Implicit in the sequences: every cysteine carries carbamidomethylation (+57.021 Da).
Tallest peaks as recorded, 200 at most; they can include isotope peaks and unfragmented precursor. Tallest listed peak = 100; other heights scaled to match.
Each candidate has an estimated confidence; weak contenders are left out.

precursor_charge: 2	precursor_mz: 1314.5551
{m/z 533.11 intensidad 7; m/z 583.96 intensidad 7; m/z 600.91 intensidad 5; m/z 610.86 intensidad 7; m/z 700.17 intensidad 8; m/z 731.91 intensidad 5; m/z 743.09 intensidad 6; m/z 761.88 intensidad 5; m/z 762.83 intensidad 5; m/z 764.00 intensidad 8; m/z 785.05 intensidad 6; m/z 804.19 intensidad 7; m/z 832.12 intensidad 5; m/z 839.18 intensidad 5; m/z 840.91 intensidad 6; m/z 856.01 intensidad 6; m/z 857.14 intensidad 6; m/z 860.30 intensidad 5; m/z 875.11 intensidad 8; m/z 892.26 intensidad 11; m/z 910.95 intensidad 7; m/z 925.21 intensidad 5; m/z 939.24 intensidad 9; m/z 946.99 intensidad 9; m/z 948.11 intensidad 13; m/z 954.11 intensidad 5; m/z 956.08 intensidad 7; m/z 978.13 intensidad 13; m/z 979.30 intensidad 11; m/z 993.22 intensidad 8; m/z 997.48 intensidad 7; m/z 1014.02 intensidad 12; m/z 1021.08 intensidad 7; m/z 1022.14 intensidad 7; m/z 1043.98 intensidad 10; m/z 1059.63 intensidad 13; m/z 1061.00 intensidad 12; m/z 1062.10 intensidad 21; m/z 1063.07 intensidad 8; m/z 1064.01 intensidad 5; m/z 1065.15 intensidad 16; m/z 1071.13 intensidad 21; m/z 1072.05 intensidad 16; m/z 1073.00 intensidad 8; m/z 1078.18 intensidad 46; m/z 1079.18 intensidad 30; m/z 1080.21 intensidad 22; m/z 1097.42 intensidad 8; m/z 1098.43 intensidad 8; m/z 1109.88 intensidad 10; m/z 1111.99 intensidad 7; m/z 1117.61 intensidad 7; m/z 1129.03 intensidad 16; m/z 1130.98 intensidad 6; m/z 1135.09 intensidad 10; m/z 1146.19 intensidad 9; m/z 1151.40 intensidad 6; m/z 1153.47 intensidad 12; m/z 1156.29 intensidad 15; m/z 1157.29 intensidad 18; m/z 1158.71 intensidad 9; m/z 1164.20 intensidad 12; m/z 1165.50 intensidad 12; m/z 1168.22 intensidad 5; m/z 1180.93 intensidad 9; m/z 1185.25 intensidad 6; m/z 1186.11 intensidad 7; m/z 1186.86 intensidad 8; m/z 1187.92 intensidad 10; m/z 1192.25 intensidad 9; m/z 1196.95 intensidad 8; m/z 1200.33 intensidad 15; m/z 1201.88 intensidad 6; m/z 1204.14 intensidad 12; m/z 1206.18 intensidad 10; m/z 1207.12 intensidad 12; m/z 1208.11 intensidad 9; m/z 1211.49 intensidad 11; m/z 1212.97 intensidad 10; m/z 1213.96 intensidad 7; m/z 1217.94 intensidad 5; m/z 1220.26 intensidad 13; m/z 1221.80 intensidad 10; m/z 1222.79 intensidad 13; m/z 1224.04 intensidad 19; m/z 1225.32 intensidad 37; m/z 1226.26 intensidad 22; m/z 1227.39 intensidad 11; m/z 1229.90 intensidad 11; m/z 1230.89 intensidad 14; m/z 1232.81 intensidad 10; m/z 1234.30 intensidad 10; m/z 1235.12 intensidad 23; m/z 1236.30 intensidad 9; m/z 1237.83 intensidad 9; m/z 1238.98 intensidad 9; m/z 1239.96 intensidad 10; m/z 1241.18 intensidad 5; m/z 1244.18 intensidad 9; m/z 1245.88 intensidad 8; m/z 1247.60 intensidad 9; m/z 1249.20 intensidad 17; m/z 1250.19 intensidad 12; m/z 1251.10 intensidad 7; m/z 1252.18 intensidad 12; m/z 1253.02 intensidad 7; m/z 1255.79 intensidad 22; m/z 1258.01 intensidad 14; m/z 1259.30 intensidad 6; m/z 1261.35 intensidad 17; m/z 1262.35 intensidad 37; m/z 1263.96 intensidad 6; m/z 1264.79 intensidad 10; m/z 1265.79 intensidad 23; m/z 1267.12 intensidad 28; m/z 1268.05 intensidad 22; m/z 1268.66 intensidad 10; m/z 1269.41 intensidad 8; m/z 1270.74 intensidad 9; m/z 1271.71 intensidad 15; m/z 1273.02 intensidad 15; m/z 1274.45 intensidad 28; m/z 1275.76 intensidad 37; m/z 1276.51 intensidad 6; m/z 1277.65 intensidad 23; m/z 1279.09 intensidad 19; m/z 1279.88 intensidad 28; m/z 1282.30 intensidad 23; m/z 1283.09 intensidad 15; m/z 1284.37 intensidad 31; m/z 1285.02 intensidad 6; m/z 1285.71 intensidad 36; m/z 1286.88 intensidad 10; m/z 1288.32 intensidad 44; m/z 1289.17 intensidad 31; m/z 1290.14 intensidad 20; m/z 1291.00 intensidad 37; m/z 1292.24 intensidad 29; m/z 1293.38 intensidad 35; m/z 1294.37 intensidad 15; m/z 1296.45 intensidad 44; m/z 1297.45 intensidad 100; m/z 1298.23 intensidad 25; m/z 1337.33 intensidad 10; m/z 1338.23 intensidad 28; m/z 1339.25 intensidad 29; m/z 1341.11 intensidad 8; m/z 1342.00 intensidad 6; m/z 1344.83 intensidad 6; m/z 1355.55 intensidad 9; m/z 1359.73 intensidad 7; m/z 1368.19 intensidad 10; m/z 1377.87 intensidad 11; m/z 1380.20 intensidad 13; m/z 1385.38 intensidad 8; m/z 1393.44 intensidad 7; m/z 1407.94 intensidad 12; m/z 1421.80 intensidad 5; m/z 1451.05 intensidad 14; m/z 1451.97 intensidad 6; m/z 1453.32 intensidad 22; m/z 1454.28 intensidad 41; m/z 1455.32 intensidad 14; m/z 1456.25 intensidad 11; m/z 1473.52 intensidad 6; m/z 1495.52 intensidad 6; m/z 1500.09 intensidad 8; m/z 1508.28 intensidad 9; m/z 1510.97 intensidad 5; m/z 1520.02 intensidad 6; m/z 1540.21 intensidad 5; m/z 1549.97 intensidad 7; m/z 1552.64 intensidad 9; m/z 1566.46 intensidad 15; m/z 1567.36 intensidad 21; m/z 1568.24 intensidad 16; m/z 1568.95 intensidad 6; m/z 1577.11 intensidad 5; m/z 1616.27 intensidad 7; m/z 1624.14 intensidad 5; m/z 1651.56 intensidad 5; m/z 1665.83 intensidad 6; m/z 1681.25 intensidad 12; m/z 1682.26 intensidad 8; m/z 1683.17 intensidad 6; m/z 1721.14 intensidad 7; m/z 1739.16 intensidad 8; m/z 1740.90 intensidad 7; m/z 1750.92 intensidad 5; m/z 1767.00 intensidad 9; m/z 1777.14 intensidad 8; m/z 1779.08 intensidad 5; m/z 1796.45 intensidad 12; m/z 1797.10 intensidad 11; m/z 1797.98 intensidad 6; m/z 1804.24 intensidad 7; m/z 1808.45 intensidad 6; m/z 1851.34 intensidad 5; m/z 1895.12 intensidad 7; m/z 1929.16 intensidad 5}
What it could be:
1) ASAAADDDDDDIDLFGEETEEEKK: very strong, 99%
Modifications: none
Chemical formula: C107H162N26O51
Calculated monoisotopic mass: 2627.0882 Da
Bonds covered: 9 of 23
Residues whose order the peaks leave open: A1-D9, G16-E17, E18-E20, E21-K24
Peaks accounted for: 533.11 y4, 583.96 b7-18, 832.12 b9, 875.11 y7-17, 892.26 y7, 946.99 b10, 1043.98 b11-18, 1062.10 b11, 1063.07 b11 isotope, 1078.18 y9, 1079.18 y9 isotope, 1225.32 y10, 1226.26 y10 isotope, 1338.23 y11, 1339.25 y11 isotope, 1385.38 b14-18, 1453.32 y12, 1566.46 y13, 1796.45 y15

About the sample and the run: Protease: trypsin. Fragmentation by CID. Fragment masses are of low resolution, good to about 0.5 m/z.